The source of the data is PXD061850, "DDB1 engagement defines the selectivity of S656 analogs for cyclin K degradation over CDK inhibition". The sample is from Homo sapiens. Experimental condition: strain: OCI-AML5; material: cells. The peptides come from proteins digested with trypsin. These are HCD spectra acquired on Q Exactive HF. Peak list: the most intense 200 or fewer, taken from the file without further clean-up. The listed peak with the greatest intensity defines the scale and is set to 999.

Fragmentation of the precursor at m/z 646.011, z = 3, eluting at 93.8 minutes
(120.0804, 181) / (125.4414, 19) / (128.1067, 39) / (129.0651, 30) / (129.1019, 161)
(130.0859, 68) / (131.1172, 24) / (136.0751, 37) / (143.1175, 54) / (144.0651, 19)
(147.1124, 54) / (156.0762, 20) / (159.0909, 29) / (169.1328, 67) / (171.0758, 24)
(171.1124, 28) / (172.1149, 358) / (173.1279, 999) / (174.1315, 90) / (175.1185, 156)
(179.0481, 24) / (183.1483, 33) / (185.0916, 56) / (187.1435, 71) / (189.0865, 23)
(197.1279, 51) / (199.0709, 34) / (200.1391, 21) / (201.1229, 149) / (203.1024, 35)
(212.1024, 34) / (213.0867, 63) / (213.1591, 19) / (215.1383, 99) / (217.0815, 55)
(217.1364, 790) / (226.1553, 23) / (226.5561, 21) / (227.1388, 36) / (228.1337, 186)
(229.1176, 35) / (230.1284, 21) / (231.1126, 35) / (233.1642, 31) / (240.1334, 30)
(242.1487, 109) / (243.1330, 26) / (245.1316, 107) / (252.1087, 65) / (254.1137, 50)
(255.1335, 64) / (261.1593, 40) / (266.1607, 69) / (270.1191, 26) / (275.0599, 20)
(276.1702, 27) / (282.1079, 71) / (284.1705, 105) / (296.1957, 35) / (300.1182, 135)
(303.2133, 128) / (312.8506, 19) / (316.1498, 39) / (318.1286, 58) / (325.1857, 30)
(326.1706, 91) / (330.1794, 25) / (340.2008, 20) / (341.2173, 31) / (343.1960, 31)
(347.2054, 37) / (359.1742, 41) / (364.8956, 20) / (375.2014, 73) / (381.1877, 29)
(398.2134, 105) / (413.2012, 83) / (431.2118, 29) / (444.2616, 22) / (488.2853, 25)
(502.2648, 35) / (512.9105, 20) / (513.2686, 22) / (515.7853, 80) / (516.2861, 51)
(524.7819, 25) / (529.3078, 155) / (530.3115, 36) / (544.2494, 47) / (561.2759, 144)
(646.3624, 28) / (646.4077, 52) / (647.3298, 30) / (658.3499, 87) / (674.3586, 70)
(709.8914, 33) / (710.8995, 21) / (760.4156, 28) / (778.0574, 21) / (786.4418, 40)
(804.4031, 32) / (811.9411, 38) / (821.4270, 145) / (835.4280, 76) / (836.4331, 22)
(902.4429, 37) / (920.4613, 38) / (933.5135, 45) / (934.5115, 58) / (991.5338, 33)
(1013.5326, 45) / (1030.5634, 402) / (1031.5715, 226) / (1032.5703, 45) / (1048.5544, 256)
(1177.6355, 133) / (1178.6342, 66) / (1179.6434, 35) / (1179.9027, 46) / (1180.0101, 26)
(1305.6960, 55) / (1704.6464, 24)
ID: SLDTTLQFPFKEPEKR [0.99]
Modifications: none | Elemental formula: C88H138N22O27 | Calculated mass: 1935.0102 Da | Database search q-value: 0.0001 | From protein: Proto-oncogene vav (VAV1, P15498) | Position in protein: 756-771 | Observed mass: 1935.011 Da
Fragment matches: 120.08 imm. F; 173.13 a2; 174.13 a2 iso1; 175.12 y1; 201.12 b2; 300.12 int. DTT-H2O; 303.21 y2; 316.15 b3; 318.13 int. DTT; 325.19 int. TLQ-H2O; 343.20 int. TLQ; 431.21 int. LDTT; 502.26 int. PFKE; 515.79 y8++; 516.29 y8++ iso1; 529.31 y4; 530.31 y4 iso1; 658.35 y5; 709.89 y11++; 760.42 y12++; 786.44 y6; 933.51 y7; 1013.53 y8-NH3; 1030.56 y8; 1031.57 y8 iso1; 1032.57 y8 iso2; 1177.64 y9; 1178.63 y9 iso1; 1179.64 y9 iso2; 1305.70 y10
Likely also present: MIGGLFIYNHK, charge 2, m/z 646.84; its peaks: 147.11 y1; 245.13 b2; 284.17 y2; 359.17 b4; 398.21 y3; 561.28 y4; 674.36 y5; 821.43 y6; 934.51 y7; 991.53 y8; 1048.55 y9